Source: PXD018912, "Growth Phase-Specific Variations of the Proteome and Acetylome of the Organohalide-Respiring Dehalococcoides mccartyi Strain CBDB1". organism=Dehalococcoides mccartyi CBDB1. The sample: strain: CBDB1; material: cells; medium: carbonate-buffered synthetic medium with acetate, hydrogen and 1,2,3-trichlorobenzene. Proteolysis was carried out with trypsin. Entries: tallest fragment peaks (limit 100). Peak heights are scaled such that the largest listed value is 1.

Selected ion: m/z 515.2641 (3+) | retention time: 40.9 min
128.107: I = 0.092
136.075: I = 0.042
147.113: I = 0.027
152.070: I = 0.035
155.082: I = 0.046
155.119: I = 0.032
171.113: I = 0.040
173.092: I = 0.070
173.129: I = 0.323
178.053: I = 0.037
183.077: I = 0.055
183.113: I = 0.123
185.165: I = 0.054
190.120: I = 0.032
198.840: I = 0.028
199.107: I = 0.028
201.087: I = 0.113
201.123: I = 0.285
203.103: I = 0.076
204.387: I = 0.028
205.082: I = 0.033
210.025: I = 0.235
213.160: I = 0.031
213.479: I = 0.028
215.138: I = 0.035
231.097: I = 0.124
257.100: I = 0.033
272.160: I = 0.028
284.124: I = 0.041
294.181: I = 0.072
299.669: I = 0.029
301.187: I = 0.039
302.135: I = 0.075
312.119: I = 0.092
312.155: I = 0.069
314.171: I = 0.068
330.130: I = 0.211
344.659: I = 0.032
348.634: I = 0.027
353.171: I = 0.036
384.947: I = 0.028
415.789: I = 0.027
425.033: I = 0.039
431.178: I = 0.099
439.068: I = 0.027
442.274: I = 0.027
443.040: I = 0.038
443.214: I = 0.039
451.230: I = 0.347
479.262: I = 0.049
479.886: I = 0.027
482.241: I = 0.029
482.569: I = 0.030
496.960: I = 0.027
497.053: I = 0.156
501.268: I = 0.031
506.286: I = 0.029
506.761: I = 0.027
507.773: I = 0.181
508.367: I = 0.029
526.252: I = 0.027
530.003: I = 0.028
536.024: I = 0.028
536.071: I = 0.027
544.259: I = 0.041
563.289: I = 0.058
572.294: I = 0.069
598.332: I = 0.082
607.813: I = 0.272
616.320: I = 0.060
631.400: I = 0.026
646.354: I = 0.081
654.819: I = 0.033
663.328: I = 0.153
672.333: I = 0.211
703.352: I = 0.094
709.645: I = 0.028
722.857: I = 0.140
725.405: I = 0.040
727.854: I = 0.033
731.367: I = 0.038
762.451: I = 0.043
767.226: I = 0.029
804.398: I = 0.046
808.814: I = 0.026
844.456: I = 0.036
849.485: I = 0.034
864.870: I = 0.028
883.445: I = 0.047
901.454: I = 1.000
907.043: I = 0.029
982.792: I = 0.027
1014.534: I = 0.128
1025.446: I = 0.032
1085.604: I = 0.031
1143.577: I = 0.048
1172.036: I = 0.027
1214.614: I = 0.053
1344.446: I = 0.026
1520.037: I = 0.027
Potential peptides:
* VTEAELPTSHGQFK: 0.99
Modifications: none
Formula: C68H106N18O23
Precursor mass error: +1.7 ppm
Bond coverage: 12 of 13
From protein: Riboflavin biosynthesis protein RibBA (ribA, A0A916KMV6)
Position in protein: 209-222
Precursor neutral mass: 1542.770 Da
Order not fixed by the main ion series: G11-Q12
Assignments: y1 = 147.113 | int. PT-CO = 171.113 | int. EA-CO = 173.092 | a2 = 173.129 | int. EA-H2O = 183.077 | b2-H2O = 183.113 | int. PT = 199.107 | int. EA = 201.087 | b2 = 201.123 | int. TE-CO = 203.103 | int. TE = 231.097 | int. TEA-H2O = 284.124 | y2 = 294.181 | int. TEA = 302.135 | int. EAE-H2O = 312.119 | b3-H2O = 312.155 | int. AEL = 314.171 | int. EAE = 330.130 | int. TEAE = 431.178 | int. EAEL = 443.214 | y8^2 = 451.230 | y4 = 479.262 | y13^3 = 482.241 | y9^2 = 507.773 | y10-H2O^2 = 563.289 | y10^2 = 572.294 | y11^2 = 607.813 | y5 = 616.320 | y12-H2O^2 = 663.328 | y12^2 = 672.333 | y6 = 703.352 | y13^2 = 722.857 | y7 = 804.398 | y8-H2O = 883.445 | y8 = 901.454 | y9 = 1014.534 | y10 = 1143.577 | y11 = 1214.614